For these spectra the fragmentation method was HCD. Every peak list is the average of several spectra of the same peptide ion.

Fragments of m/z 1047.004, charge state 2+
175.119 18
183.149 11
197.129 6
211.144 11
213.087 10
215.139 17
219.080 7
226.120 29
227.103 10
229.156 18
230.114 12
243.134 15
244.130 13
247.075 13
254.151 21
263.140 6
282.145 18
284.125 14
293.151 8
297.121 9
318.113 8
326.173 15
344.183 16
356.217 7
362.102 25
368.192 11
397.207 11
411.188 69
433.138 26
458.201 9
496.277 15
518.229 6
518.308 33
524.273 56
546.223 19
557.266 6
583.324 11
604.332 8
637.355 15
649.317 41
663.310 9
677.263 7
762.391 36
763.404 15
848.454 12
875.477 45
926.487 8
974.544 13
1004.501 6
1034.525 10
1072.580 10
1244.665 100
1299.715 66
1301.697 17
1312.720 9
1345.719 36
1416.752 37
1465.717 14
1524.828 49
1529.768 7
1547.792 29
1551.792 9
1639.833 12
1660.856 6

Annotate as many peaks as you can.
175.119 y(1), 219.080 a(2), 247.075 b(2), 318.113 MDA internal, 362.102 b(3), 433.138 b(4), 518.229 a(5), 518.308 y(4), 546.223 b(5), 677.263 b(6), 848.454 y(7), 1034.525 y(8), 1244.665 y(10), 1345.719 y(11), 1416.752 y(12), 1529.768 y(13)-H2O, 1547.792 y(13), 1660.856 y(14)

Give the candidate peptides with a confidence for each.
1) DMDALMATPLWQAMPFVR (very high)

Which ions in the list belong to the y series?
y1, y4, y7, y8, y10, y11, y12, y13 and y14.